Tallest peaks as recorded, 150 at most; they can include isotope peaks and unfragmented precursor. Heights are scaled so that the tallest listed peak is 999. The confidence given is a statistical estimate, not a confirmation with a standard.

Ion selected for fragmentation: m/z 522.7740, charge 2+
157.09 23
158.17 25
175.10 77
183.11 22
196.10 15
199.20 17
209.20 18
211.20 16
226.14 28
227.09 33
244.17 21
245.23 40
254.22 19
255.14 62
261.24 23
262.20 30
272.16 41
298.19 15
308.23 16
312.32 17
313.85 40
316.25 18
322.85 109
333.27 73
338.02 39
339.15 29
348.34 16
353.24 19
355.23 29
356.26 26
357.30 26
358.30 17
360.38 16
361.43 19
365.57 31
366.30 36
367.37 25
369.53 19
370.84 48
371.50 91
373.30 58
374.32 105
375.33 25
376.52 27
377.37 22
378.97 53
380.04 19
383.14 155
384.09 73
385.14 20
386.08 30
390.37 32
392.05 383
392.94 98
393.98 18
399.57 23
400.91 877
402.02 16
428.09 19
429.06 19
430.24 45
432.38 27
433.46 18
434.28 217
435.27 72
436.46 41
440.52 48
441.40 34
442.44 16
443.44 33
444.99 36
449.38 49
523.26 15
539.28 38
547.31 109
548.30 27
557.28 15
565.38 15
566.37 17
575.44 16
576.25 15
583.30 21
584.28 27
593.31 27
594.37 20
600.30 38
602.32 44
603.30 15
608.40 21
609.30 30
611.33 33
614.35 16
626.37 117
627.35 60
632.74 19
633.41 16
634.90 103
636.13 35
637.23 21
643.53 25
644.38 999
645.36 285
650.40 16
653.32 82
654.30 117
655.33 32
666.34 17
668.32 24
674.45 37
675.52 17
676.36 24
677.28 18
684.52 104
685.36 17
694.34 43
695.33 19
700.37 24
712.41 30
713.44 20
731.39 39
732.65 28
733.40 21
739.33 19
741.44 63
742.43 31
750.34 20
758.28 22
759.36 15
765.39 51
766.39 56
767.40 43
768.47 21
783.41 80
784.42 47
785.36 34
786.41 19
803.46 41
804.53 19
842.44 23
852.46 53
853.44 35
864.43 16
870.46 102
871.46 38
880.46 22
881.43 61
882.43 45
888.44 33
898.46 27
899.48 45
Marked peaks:
175.10  y1 +R
262.20  y2 +S
333.27  y3 +A
434.28  y4 +T
547.31  y5 +L
644.38  y6 +P
322.85  y6 2+
400.91  y7 2+ +R
611.33  b5
712.41  b6 +T
870.46  b8 +AS
157.09  y1-H2O
244.17  y2-H2O
626.37  y6-H2O
898.46  y8-NH3
227.09  b2-H2O
383.14  b3-H2O
593.31  b5-H2O
694.34  b6-H2O
765.39  b7-H2O
766.39  b7-NH3
852.46  b8-H2O
392.05  b7 2+ or y7-H2O 2+
435.27  y4 M+1
548.30  y5 M+1
645.36  y6 M+1
871.46  b8 M+1
ID: EDRPLTASR
Match probability: 0.99
Close rivals: nothing close
PTMs: none | Error: -2.4 ppm | Matched intensity: 51% | Backbone bonds with an ion: 7 of 8 | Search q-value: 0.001 | Protein match: Zinc ribbon domain-containing protein (B9G79_03275, A0A1Z3N5A1) | Protein positions: 212-220 | Taxon: Bdellovibrio bacteriovorus | Order not shown by the fragments: E1-D2

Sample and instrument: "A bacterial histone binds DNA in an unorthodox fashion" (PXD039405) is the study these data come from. Recorded for this sample: organism: Bdellovibrio bacteriovorus; material: cells; extract: sucrose gradient top fraction (soluble cytosolic proteins); method: LTQ Orbitrap Velos, CID, 120 min stepped gradient. Protease used: trypsin. The data were collected using CID fragmentation. Low-resolution MS/MS; allow 0.5 m/z on fragment masses.